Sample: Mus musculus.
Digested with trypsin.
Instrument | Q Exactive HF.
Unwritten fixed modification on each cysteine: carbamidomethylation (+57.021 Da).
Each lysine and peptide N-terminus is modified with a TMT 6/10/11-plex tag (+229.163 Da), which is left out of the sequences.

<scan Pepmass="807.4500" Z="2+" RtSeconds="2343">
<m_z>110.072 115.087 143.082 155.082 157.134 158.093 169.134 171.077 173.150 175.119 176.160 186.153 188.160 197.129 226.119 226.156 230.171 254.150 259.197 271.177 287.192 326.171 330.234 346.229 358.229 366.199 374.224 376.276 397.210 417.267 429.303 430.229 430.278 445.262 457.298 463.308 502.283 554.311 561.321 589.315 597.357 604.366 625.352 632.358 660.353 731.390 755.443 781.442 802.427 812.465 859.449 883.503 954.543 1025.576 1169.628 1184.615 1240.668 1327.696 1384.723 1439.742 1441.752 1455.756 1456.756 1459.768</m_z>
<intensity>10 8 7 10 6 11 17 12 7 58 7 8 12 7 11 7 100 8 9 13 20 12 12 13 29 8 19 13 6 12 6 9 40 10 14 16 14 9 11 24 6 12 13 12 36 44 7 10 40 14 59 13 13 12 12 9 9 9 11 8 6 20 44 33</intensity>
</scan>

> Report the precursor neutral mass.
Evaluating 2 × (m/z − 1.00728) gives 1612.885 Da.

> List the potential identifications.
  GSAGSAAAGPVEAAIR: confident

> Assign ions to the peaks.
intact tag at 230.171, b9 at 859.449, y1 at 175.119, b7 at 731.390, y4 at 430.278, b8 at 802.427, b6 at 660.353, b5 at 589.315, b1 at 287.192, b2 at 374.224, int PV-28 at 169.134, b4 at 502.283, y8 at 812.465, a2 at 346.229, y10 at 954.543, y9 at 883.503, y2-17 at 271.177, int PVE at 326.171, a6 at 632.358, y13 at 1169.628, a3 at 417.267, y11 at 1025.576, int AGP at 226.119, y1-17 at 158.093, a5 at 561.321, b3 at 445.262, int GP at 155.082, y14 at 1240.668, b12 at 1184.615, a1 at 259.197, y15 at 1327.696, int AA-28 at 115.087, int GPV at 254.150, int AA at 143.082, y7 at 755.443, int PV at 197.129, int PVEA at 397.210

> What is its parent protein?
BolA-like protein 1 (Bola1, Q9D8S9), residues 22 to 37.

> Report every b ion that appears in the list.
b1, b2, b3, b4, b5, b6, b7, b8, b9 and b12.

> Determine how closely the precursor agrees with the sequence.
By calculation the m/z is 807.4441, which means an error of +7.4 ppm.